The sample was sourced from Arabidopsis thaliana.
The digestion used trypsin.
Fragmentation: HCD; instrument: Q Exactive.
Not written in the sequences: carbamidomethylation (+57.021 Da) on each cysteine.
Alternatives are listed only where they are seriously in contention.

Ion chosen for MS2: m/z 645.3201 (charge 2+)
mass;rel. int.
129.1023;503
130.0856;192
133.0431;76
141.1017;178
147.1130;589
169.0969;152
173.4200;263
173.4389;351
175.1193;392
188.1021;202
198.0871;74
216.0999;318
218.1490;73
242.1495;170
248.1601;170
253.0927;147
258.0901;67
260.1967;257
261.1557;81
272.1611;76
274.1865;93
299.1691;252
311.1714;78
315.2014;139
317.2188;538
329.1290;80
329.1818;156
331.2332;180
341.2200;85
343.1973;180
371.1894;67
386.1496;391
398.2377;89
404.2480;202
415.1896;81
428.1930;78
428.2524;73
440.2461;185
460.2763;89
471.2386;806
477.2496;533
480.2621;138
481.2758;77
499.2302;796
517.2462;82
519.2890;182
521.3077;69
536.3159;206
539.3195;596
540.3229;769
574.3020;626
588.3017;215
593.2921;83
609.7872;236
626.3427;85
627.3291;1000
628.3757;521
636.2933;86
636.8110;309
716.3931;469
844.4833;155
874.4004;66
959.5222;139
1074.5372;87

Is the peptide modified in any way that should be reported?
No, none to report.

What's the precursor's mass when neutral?
Evaluating 2 × (m/z − 1.00728) gives 1288.626 Da.

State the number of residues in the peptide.
It has 12 residues.

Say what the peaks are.
147.1130 (y1 +K) | 260.1967 (y2 +L) | 331.2332 (y3 +A) | 460.2763 (y4 +E) | 716.3931 (y7 +AGQ) | 844.4833 (y8 +K) | 959.5222 (y9 +D) | 480.2621 (y9++) | 1074.5372 (y10 +D) | 588.3017 (y11++ +T) | 216.0999 (b2 +NT) | 129.1023 (y1-H2O) | 130.0856 (y1-NH3) | 198.0871 (b2-H2O) | 188.1021 (a2) | 636.8110 (precursor-NH3++)

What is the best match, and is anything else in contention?
NTDDKAGQEALK, confident